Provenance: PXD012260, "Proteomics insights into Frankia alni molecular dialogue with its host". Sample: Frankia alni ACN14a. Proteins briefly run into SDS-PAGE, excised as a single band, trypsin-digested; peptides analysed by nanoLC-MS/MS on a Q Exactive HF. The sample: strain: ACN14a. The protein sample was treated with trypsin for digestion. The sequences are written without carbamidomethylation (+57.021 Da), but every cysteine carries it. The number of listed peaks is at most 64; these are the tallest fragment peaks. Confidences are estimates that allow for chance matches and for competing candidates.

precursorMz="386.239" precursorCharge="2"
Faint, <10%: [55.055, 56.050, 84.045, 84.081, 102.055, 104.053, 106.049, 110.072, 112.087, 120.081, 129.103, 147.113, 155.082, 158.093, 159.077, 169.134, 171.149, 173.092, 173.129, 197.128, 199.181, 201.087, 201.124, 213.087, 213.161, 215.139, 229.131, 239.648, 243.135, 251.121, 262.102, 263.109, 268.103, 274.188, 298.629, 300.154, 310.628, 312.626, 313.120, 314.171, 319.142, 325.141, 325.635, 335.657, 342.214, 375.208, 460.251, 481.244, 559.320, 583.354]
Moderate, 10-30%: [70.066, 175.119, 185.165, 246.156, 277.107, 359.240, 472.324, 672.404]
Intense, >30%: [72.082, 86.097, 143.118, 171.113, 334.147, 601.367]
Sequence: VAEILAR, high, 99%
Formula: C34H62N10O10
Matched intensity: 65%
Bond coverage: 6 of 6
Organism: Frankia alni
Stretches of unproven order: none
Labelled peaks:
72.082 → V immonium
84.045 → E-H2O immonium
86.097 → L/I immonium
102.055 → E immonium
112.087 → R-NH3 immonium
143.118 → a2
158.093 → y1-NH3
171.113 → b2
173.092 → int AE-CO
175.119 → y1
201.087 → int AE
215.139 → int EI-CO
229.131 → y2-NH3
243.135 → int EI
246.156 → y2
300.154 → b3
314.171 → int AEI
342.214 → y3-NH3
359.240 → y3
472.324 → y4
583.354 → y5-H2O
601.367 → y5
672.404 → y6